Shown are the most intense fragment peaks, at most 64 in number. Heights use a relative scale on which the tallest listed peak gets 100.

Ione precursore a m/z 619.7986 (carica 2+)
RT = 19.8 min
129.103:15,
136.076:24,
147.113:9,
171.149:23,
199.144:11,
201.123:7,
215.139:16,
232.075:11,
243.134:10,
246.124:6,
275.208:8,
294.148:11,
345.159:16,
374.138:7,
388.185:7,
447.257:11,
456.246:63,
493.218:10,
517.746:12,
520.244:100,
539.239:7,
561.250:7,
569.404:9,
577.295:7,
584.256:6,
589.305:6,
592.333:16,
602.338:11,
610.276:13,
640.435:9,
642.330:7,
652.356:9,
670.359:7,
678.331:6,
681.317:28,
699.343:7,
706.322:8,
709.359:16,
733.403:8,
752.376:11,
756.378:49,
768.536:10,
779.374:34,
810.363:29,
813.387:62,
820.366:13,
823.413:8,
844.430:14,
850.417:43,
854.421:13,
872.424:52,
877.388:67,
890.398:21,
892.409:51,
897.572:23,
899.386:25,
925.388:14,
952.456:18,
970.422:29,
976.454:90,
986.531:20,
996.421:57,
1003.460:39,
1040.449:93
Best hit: VVYGGGWPEM(ox)K (very strong, 99%)
Theoretical neutral mass: 1237.5801 Da | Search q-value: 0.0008 | Observed mass: 1237.583 Da
Fragment ions:
129.103:15 = y1-H2O,
136.076:24 = Imm-Y,
147.113:9 = y1,
171.149:23 = a2,
199.144:11 = b2,
201.123:7 = ?,
215.139:16 = ?,
232.075:11 = ?,
243.134:10 = ?,
246.124:6 = ?,
275.208:8 = ?,
294.148:11 = y2,
345.159:16 = ?,
374.138:7 = internal-PEM(ox),
388.185:7 = ?,
447.257:11 = ?,
456.246:63 = y4-CH4SO,
493.218:10 = ?,
517.746:12 = ?,
520.244:100 = y4,
539.239:7 = ?,
561.250:7 = ?,
569.404:9 = ?,
577.295:7 = ?,
584.256:6 = ?,
589.305:6 = ?,
592.333:16 = ?,
602.338:11 = ?,
610.276:13 = ?,
640.435:9 = ?,
642.330:7 = ?,
652.356:9 = ?,
670.359:7 = ?,
678.331:6 = ?,
681.317:28 = ?,
699.343:7 = y6-CH4SO,
706.322:8 = y5,
709.359:16 = ?,
733.403:8 = ?,
752.376:11 = ?,
756.378:49 = ?,
768.536:10 = ?,
779.374:34 = ?,
810.363:29 = ?,
813.387:62 = y8-CH4SO,
820.366:13 = y7,
823.413:8 = ?,
844.430:14 = ?,
850.417:43 = ?,
854.421:13 = ?,
872.424:52 = ?,
877.388:67 = y8,
890.398:21 = ?,
892.409:51 = ?,
897.572:23 = ?,
899.386:25 = ?,
925.388:14 = ?,
952.456:18 = ?,
970.422:29 = ?,
976.454:90 = y9-CH4SO,
986.531:20 = ?,
996.421:57 = ?,
1003.460:39 = ?,
1040.449:93 = y9

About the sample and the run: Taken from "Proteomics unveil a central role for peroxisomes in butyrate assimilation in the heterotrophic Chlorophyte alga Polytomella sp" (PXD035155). Taxonomy: Polytomella sp. SAG 198.80. Sample details: strain: SAG 198.80; material: cells; medium: HBP medium with butyrate (1 gC/L); time: exponential growth phase. The protease used was trypsin. Acquisition instrument: Q Exactive HF.